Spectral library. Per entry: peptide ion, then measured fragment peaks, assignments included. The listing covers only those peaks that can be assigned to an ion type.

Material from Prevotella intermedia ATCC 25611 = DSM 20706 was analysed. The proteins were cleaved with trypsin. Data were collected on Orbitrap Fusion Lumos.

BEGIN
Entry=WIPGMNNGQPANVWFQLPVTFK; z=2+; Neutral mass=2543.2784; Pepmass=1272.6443
(129.10 m/z, 4) [y1-18]
(147.11 m/z, 8) [y1]
(155.08 m/z, 6) [int PG]
(159.09 m/z, 6) [imm. W]
(272.18 m/z, 21) [a2]
(280.16 m/z, 8) [int PVT-18]
(283.14 m/z, 5) [int GQP]
(286.12 m/z, 8) [int PGM]
(294.18 m/z, 12) [y2]
(298.18 m/z, 11) [int PVT]
(300.17 m/z, 5) [b2]
(382.21 m/z, 10) [int PANV]
(395.23 m/z, 33) [y3]
(400.16 m/z, 20) [int PGMN]
(414.17 m/z, 6) [int NNGQ]
(445.24 m/z, 4) [int PVTF]
(462.21 m/z, 6) [int WFQ]
(514.21 m/z, 14) [int PGMNN]
(568.29 m/z, 5) [int PANVW]
(571.23 m/z, 11) [int PGMNNG]
(573.34 m/z, 6) [y5-18]
(591.35 m/z, 100) [y5]
(704.43 m/z, 23) [y6]
(715.36 m/z, 8) [int PANVWF]
(815.46 m/z, 7) [y7-17]
(832.49 m/z, 10) [y7]
(979.56 m/z, 20) [y8]
(981.42 m/z, 10) [b9-17]
(998.45 m/z, 5) [b9]
(1123.06 m/z, 23) [y20(2+)]
(1123.56 m/z, 36) [y20(2+) 13C]
(1165.64 m/z, 22) [y9]
(1264.71 m/z, 9) [y10]
(1378.75 m/z, 5) [y11]
(1379.75 m/z, 5) [y11 13C]
(1529.82 m/z, 5) [y13-17]
(1546.84 m/z, 63) [y13]
(1731.92 m/z, 7) [y15]
END
Confidence: 99%

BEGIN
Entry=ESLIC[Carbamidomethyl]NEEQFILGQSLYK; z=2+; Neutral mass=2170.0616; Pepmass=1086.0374
(129.10 m/z, 14) [y1-18]
(130.09 m/z, 9) [y1-17]
(133.04 m/z, 8) [imm. C(cam)]
(136.08 m/z, 5) [imm. Y]
(147.11 m/z, 11) [y1]
(189.09 m/z, 5) [a2]
(199.07 m/z, 31) [b2-18]
(217.08 m/z, 19) [b2]
(244.09 m/z, 11) [int NE]
(274.12 m/z, 8) [int IC[Carbamidomethyl]]
(275.08 m/z, 13) [int C[Carbamidomethyl]N]
(310.18 m/z, 38) [y2]
(312.16 m/z, 74) [b3-18]
(330.17 m/z, 49) [b3]
(373.14 m/z, 8) [int NEE]
(404.12 m/z, 18) [int C[Carbamidomethyl]NE]
(415.26 m/z, 8) [a4]
(423.26 m/z, 13) [y3]
(425.24 m/z, 11) [b4-18]
(443.25 m/z, 12) [b4]
(510.29 m/z, 37) [y4]
(533.17 m/z, 15) [int C[Carbamidomethyl]NEE]
(621.32 m/z, 6) [y5-17]
(638.35 m/z, 13) [y5]
(695.37 m/z, 100) [y6]
(699.31 m/z, 6) [b6-18]
(700.30 m/z, 5) [b6-17]
(808.46 m/z, 89) [y7]
(828.36 m/z, 6) [b7-18]
(846.37 m/z, 6) [b7]
(921.54 m/z, 42) [y8]
(958.39 m/z, 5) [b8-17]
(1068.61 m/z, 43) [y9]
(1103.47 m/z, 7) [b9]
(1179.64 m/z, 20) [y10-17]
(1196.67 m/z, 19) [y10]
(1308.69 m/z, 7) [y11-17]
(1325.71 m/z, 26) [y11]
(1454.75 m/z, 19) [y12]
(1551.76 m/z, 5) [y13-17]
(1568.79 m/z, 25) [y13]
(1711.79 m/z, 11) [y14-17]
(1712.80 m/z, 12) [y14-17 13C]
(1728.83 m/z, 37) [y14]
END
Confidence: 99%

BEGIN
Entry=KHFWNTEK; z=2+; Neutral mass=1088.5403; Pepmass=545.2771
(84.08 m/z, 52) [imm. K-17]
(101.11 m/z, 5) [a1]
(102.06 m/z, 5) [imm. E]
(110.07 m/z, 24) [imm. H]
(120.08 m/z, 11) [imm. F]
(129.10 m/z, 100) [y1-18]
(130.09 m/z, 16) [y1-17]
(147.11 m/z, 32) [y1]
(159.09 m/z, 9) [imm. W]
(258.15 m/z, 8) [y2-18]
(266.16 m/z, 8) [b2]
(377.21 m/z, 7) [y3]
(481.23 m/z, 36) [y7(2+)]
(491.25 m/z, 8) [y4]
(677.33 m/z, 11) [y5]
(824.40 m/z, 27) [y6]
(825.40 m/z, 29) [y6 13C]
(961.46 m/z, 19) [y7]
END
Confidence: 99%

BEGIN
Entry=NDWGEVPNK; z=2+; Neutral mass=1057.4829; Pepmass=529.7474
(87.06 m/z, 8) [a1]
(88.04 m/z, 12) [imm. D]
(129.10 m/z, 9) [y1-18]
(130.09 m/z, 2) [y1-17]
(147.11 m/z, 6) [y1]
(159.09 m/z, 50) [imm. W]
(187.07 m/z, 2) [int GE]
(202.08 m/z, 19) [a2]
(212.07 m/z, 3) [b2-18]
(212.10 m/z, 13) [int PN]
(213.05 m/z, 5) [b2-17]
(230.08 m/z, 31) [b2]
(244.11 m/z, 2) [int WG]
(244.13 m/z, 3) [y2-17]
(261.16 m/z, 9) [y2]
(274.12 m/z, 6) [int DW-28]
(286.14 m/z, 2) [int GEV]
(302.12 m/z, 3) [int DW]
(340.20 m/z, 8) [y3-18]
(341.18 m/z, 10) [y3-17]
(358.21 m/z, 100) [y3]
(373.15 m/z, 6) [int WGE]
(399.13 m/z, 2) [b3-17]
(406.70 m/z, 9) [y7-17(2+)]
(416.16 m/z, 10) [b3]
(457.28 m/z, 18) [y4]
(472.22 m/z, 2) [int WGEV]
(473.18 m/z, 3) [b4]
(585.20 m/z, 2) [b5-17]
(586.32 m/z, 4) [y5]
(643.35 m/z, 47) [y6]
(812.40 m/z, 2) [y7-17]
(829.43 m/z, 18) [y7]
(944.46 m/z, 2) [y8]
END
Confidence: 99%

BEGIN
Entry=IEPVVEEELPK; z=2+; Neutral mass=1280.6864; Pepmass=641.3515
(102.05 m/z, 7) [imm. E]
(129.10 m/z, 33) [y1-18]
(130.09 m/z, 5) [y1-17]
(147.11 m/z, 9) [y1]
(169.13 m/z, 40) [int PV-28]
(197.13 m/z, 40) [int PV]
(215.14 m/z, 47) [a2]
(226.15 m/z, 32) [y2-18]
(227.10 m/z, 6) [int EP]
(243.13 m/z, 36) [b2]
(244.17 m/z, 43) [y2]
(357.25 m/z, 4) [y3]
(425.24 m/z, 5) [int EPVV]
(439.26 m/z, 6) [b4]
(487.20 m/z, 8) [int VEEE]
(520.29 m/z, 73) [y9(2+)]
(615.33 m/z, 11) [y5]
(683.32 m/z, 22) [int PVVEEE]
(744.38 m/z, 22) [y6]
(768.41 m/z, 5) [a7]
(796.41 m/z, 16) [b7]
(843.44 m/z, 100) [y7]
(942.51 m/z, 24) [y8]
(1039.57 m/z, 64) [y9]
END
Confidence: 99%